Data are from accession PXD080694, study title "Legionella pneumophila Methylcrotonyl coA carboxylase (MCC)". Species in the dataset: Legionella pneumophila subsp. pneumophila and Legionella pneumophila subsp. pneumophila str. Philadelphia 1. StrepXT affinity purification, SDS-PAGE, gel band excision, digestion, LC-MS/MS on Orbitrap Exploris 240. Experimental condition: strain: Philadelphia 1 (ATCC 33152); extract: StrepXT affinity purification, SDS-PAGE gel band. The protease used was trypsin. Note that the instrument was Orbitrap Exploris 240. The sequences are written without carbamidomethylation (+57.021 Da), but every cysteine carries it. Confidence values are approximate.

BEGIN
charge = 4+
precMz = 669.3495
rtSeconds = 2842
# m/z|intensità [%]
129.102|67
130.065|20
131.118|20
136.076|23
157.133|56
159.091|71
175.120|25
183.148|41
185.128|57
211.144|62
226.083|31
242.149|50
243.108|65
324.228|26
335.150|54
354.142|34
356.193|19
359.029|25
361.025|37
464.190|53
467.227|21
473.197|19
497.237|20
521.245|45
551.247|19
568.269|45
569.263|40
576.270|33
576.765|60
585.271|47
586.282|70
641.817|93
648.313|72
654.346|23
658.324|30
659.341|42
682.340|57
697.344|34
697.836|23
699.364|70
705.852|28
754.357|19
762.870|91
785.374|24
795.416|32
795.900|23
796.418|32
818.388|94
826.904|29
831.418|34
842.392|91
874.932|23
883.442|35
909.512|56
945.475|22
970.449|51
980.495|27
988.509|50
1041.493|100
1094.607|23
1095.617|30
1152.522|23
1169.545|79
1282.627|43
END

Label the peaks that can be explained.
{"157.133": "a2", "175.120": "y1", "183.148": "int. LP-CO", "185.128": "b2", "211.144": "int. LP", "242.149": "int. LQ", "243.108": "int. QN", "324.228": "int. LPL", "335.150": "y2", "356.193": "int. LQN", "464.190": "y3", "467.227": "b5-H2O", "521.245": "y9^2+", "568.269": "b6-H2O", "569.263": "b6-NH3", "576.270": "y10-H2O^2+", "576.765": "y10-NH3^2+", "585.271": "y10^2+", "586.282": "b6", "641.817": "y11^2+", "648.313": "y5", "659.341": "y17^3+", "682.340": "b7-NH3", "699.364": "b7", "705.852": "y12^2+", "754.357": "y13-NH3^2+", "762.870": "y13^2+", "785.374": "y6", "796.418": "b8", "818.388": "y14-NH3^2+", "826.904": "y14^2+", "842.392": "y7", "874.932": "y15-NH3^2+", "883.442": "y15^2+", "909.512": "b9", "970.449": "y8", "988.509": "y17^2+", "1041.493": "y9", "1152.522": "y10-NH3", "1169.545": "y10", "1282.627": "y11"}

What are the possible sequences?
IAANDTLPLLQNQIQAQGHAIECR
Match probability: 99%

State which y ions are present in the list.
y1, y2, y3, y5, y6, y7, y8, y9, y10, y11, y12, y13, y14, y15 and y17.

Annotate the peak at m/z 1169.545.
m/z 1169.545 corresponds to y10, i.e. the last 10 residues (QAQGHAIECR), charge 1+.